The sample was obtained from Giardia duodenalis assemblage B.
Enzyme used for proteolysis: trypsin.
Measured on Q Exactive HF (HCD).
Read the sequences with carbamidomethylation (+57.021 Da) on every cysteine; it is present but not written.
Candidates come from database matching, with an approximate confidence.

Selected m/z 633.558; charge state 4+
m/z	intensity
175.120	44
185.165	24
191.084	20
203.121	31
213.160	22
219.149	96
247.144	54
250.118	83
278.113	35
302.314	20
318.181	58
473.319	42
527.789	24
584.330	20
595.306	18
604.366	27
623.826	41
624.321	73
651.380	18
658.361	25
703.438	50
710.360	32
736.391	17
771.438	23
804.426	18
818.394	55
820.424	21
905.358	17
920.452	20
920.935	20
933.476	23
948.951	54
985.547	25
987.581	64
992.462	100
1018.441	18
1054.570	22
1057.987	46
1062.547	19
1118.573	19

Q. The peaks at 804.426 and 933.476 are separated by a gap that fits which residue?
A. Delta = 129.050; match: glutamate (E) (residue mass 129.043).

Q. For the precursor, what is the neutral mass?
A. 2530.203 Da. Working: subtract the proton mass 1.00728 from the m/z, then multiply by 4.

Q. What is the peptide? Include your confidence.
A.
* AVFVMSGGFSETEAGKESEDGLKR, very high

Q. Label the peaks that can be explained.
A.
m/z 175.120: y1
m/z 318.181: b3
m/z 473.319: y4
m/z 595.306: y11^2
m/z 710.360: y13^2
m/z 804.426: y7
m/z 818.394: y15^2
m/z 920.452: y17^2
m/z 933.476: y8
m/z 948.951: y18^2
m/z 992.462: y19^2
m/z 1057.987: y20^2
m/z 1118.573: y10

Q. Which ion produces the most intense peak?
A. That's y19^2 at m/z 992.462, in other words the last 19 residues (SGGFSETEAGKESEDGLKR), charge 2+.

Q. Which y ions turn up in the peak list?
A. y1, y4, y7, y8, y10, y11, y13, y15, y17, y18, y19 and y20.

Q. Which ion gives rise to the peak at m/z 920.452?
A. The ion at m/z 920.452 is y17^2, corresponding to the last 17 residues (GFSETEAGKESEDGLKR), charge 2+.